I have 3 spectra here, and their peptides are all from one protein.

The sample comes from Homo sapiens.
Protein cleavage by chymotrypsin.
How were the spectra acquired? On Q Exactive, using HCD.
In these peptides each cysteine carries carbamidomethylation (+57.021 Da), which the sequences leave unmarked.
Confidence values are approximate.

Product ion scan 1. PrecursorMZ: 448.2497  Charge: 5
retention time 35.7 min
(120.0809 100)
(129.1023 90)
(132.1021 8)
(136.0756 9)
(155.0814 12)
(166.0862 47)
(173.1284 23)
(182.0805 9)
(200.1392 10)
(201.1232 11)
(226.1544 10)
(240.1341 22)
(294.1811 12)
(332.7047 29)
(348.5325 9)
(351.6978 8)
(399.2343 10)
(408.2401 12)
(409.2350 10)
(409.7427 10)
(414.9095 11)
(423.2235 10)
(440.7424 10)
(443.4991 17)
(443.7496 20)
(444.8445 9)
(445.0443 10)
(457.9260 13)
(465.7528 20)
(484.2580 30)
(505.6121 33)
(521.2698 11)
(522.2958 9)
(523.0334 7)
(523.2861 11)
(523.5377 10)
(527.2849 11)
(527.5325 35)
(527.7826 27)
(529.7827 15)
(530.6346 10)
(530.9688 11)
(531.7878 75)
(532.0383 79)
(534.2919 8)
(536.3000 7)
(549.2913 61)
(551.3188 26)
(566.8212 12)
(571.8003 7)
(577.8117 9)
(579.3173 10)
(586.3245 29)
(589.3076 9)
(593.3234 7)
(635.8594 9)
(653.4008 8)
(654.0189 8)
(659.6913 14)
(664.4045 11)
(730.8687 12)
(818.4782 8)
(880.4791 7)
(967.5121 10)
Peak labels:
166.0862	y1 +F
294.1811	y2 +K
423.2235	y3 +E
551.3188	y4 +K
664.4045	y5 +I
332.7047	y5++
880.4791	y7 +SE
440.7424	y7++
967.5121	y8 +S
484.2580	y8++
201.1232	b2 +IS
408.2401	b7++
522.2958	b9++ +LD
348.5325	b9+++
586.3245	b10++ +Q
635.8594	b11++ +V
534.2919	y4-NH3
589.3076	y10-NH3++
399.2343	b7-H2O++
577.8117	b10-NH3++
173.1284	a2
444.8445	parent-NH3^5
120.0809	imm. F
445.0443	parent-NH3^5 isotope
Best match: ISRSKDKLDQVSSEIKEKF, high

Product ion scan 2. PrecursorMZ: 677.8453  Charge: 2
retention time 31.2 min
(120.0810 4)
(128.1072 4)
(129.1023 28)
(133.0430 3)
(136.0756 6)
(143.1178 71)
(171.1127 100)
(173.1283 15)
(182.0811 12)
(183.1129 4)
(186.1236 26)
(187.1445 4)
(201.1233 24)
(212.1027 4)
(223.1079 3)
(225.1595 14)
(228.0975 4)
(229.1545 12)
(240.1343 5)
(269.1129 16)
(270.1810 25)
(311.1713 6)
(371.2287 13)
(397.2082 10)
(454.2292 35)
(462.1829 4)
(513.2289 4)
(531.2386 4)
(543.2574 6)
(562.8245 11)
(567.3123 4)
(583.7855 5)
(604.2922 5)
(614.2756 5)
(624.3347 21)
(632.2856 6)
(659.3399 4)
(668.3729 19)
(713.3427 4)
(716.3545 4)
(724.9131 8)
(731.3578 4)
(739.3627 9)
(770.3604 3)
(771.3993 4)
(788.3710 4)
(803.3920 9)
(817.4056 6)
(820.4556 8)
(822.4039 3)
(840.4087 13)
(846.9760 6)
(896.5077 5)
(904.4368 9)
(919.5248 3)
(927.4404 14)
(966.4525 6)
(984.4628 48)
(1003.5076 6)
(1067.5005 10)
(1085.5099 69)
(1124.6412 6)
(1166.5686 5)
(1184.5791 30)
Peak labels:
182.0811	y1 +Y
269.1129	y2 +S
397.2082	y3 +K
454.2292	y4 +G
567.3123	y5 +I
624.3347	y6 +G
739.3627	y7 +D
840.4087	y8 +T
927.4404	y9 +S
984.4628	y10 +G
1085.5099	y11 +T
543.2574	y11++
1184.5791	y12 +V
171.1127	b2 +AV
270.1810	b3 +V
371.2287	b4 +T
731.3578	b8
788.3710	b9 +G
822.4039	y8-H2O
966.4525	y10-H2O
1067.5005	y11-H2O
1166.5686	y12-H2O
583.7855	y12-H2O++
713.3427	b8-H2O
770.3604	b9-H2O
143.1178	a2
173.1283	internal-VT-CO
183.1129	internal-VT-H2O
186.1236	internal-GK
201.1233	internal-VT
136.0756	imm. Y
Best match: AVVTGSTDGIGKSY, high

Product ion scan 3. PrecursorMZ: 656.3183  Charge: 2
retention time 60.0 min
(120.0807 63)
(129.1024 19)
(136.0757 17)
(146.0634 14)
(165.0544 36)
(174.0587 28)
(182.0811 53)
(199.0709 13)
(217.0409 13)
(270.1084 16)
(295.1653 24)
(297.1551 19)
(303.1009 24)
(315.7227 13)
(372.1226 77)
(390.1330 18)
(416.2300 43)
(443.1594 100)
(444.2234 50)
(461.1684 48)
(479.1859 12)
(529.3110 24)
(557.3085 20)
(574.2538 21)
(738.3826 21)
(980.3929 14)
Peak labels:
182.0811	y1 +Y
295.1653	y2 +L
738.3826	y7
174.0587	b1 +[+42.0106]-M
303.1009	b2 +E
390.1330	b3 +S
461.1684	b4 +A
574.2538	b5 +L
372.1226	b3-H2O
443.1594	b4-H2O
146.0634	a1
297.1551	internal-PAAG
444.2234	internal-PAAGF
557.3085	internal-PAAGFL
120.0807	imm. F
136.0757	imm. Y
Best match: [+42.0106]-MESALPAAGFLY, high

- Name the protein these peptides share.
  Very-long-chain 3-oxoacyl-CoA reductase (HSD17B12, Q53GQ0).

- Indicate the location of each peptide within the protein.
  MESALPAAGFLY (1-12), AVVTGSTDGIGKSY (53-66), ISRSKDKLDQVSSEIKEKF (80-98).

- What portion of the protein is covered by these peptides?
  The peptides cover 45 of the 312 residues, i.e. 14%.